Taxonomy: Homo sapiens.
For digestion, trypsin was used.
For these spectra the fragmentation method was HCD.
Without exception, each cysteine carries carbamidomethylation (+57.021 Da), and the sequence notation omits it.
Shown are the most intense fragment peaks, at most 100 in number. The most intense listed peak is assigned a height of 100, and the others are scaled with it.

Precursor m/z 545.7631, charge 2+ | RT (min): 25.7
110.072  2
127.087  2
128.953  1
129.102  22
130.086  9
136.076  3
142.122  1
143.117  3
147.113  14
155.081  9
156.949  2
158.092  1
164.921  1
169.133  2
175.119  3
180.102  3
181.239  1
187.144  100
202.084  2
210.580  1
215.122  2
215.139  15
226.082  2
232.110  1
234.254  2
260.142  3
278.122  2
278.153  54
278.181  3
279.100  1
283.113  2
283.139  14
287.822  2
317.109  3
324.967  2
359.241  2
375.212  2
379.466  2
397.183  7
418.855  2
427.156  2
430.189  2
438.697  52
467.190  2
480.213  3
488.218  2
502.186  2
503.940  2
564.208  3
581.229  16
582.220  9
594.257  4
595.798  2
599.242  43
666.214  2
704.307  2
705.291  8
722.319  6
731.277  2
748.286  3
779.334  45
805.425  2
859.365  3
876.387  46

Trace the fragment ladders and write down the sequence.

The 2+ precursor at m/z 545.7631 corresponds to a neutral mass of 1089.512 Da.

With water plus a proton (19.018) as the starting point, the y ladder from the C-terminus reads:
y1 147.113: +128.095 = K
y2 278.153: +131.040 = M
y4 480.213: +202.060 = possibly A + M, or D + S (order not shown)
y5 594.257: +114.044 = N
y6 722.319: +128.062 = Q
y7 779.334: +57.015 = G
y8 876.387: +97.053 = P
From the final y ion to the whole peptide (MH+): 214.13 = possibly L/I + T (order not shown)

Combined: [gap 214.13]PGQN[gap 202.060]MK. These steps give only the mass of each gap.

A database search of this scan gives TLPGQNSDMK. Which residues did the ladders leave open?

214.13 = TL (calculated 214.132)
202.060 = SD (calculated 202.059)
Peptide mass: 1089.512 Da (calculated).

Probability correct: 99%
Assigned peaks:
147.113 → y(1)
278.153 → y(2)
480.213 → y(4)
594.257 → y(5)
722.319 → y(6)
779.334 → y(7)
876.387 → y(8)
438.697 → y(8)++
215.139 → b(2)
129.102 → y(1)-H2O
130.086 → y(1)-NH3
260.142 → y(2)-H2O
704.307 → y(6)-H2O
705.291 → y(6)-NH3
859.365 → y(8)-NH3
187.144 → a(2)
127.087 → internal-PG-CO
155.081 → internal-PG
202.084 → internal-NS
283.139 → internal-PGQ
317.109 → internal-NSD
397.183 → internal-PGQN
599.242 → internal-PGQNSD